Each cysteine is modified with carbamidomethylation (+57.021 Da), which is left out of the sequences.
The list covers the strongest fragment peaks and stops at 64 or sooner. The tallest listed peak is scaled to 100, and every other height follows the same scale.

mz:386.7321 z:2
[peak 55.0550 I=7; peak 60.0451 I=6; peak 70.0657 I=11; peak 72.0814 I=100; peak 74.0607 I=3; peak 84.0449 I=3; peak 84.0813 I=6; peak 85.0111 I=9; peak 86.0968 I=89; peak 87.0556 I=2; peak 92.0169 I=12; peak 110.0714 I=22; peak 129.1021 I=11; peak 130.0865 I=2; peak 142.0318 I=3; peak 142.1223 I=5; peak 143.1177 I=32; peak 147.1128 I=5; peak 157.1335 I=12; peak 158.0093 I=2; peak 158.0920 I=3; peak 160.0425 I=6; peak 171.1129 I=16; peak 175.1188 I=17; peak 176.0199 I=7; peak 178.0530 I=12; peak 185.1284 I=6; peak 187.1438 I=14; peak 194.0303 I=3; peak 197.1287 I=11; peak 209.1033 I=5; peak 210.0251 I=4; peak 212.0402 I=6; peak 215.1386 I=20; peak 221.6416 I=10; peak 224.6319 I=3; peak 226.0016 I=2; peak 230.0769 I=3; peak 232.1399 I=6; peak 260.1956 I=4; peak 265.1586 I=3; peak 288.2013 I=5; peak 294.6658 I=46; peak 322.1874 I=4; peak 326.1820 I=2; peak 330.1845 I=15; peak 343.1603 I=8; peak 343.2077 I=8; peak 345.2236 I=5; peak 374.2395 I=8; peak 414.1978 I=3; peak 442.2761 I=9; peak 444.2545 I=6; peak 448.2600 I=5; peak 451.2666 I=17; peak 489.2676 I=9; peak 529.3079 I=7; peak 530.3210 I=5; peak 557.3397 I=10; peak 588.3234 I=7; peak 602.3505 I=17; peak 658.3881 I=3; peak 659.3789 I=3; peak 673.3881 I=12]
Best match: VAIDNLK
Confidence: 0.99
Elemental formula: C34H61N9O11
Calculated mass: 771.4491 Da
Mass error: +0.8 ppm
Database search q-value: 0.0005
Organism: Pseudomonas aeruginosa
Order not shown by the fragments: none
Labelled peaks: 147.1128 -> y1, 260.1956 -> y2, 374.2395 -> y3, 489.2676 -> y4, 602.3505 -> y5, 673.3881 -> y6, 171.1129 -> b2, 129.1021 -> y1-H2O, 130.0865 -> y1-NH3, 143.1177 -> a2, 157.1335 -> internal AI-CO, 185.1284 -> internal AI, 230.0769 -> internal DN, 343.1603 -> internal IDN, 414.1978 -> internal AIDN, 72.0814 -> imm(V), 84.0813 -> imm(K-NH3), 86.0968 -> imm(L/I), 87.0556 -> imm(N)

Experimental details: Source organism: Pseudomonas aeruginosa PAO1. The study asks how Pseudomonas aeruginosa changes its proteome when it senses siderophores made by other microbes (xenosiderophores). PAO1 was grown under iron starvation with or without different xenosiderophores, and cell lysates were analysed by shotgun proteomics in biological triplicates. Recorded for this sample: strain: PAO1; material: cell lysate; medium: iron-starvation medium. Protein cleavage by trypsin. Spectrometer: Q Exactive.